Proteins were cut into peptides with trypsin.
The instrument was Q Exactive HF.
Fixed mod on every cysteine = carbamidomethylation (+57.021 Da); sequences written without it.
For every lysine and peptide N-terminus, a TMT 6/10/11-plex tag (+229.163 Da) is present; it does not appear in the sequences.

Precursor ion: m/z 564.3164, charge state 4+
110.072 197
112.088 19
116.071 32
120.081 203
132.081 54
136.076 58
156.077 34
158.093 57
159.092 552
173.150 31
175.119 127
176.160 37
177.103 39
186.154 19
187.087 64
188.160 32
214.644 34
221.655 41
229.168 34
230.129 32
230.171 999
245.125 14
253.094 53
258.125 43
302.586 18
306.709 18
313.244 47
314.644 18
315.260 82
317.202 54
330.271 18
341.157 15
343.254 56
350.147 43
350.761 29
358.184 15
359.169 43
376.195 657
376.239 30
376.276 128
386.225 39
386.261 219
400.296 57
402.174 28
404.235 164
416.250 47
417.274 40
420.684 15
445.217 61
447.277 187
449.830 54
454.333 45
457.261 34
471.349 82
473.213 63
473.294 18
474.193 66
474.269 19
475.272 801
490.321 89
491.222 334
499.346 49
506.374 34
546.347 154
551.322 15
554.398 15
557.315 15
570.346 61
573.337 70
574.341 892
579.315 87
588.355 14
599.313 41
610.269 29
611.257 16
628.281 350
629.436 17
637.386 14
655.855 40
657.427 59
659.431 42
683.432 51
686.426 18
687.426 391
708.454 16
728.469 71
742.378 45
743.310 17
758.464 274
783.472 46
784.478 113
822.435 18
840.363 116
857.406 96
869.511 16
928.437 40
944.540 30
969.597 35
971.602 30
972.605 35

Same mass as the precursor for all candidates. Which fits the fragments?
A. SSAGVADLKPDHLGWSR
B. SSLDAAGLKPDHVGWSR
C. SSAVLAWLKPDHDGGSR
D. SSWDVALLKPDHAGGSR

It is C, SSAVLAWLKPDHDGGSR. Matched b and y fragment ions: 4 for A, 6 for B, 17 for C and 4 for D.

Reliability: 0.99
Fragment ions: 110.072 imm. H | 112.088 imm. R-NH3 | 158.093 y1-NH3+ | 159.092 imm. W | 175.119 y1+ | 230.129 internal-AW-CO | 230.171 whole tag | 245.125 y2-NH3+ | 253.094 internal-DH | 258.125 internal-AW | 314.644 y6++ | 317.202 b1+ | 350.147 internal-PDH | 358.184 y4-H2O+ | 359.169 y4-NH3+ | 376.195 y4+ | 376.239 a2+ | 386.225 b2-H2O+ | 404.235 b2+ | 420.684 y8++ | 447.277 a3+ | 457.261 b3-H2O+ | 471.349 internal-LK | 473.213 y5-H2O+ | 474.193 y5-NH3+ | 475.272 b3+ | 491.222 y5+ | 546.347 a4+ | 570.346 internal-KPD | 574.341 b4+ | 599.313 y9++ | 610.269 y6-H2O+ | 611.257 y6-NH3+ | 628.281 y6+ | 655.855 y10++ | 657.427 internal-WLK | 659.431 a5+ | 683.432 internal-LKPD | 687.426 b5+ | 728.469 internal-AWLK | 743.310 y7+ | 758.464 b6+ | 840.363 y8+ | 944.540 b7+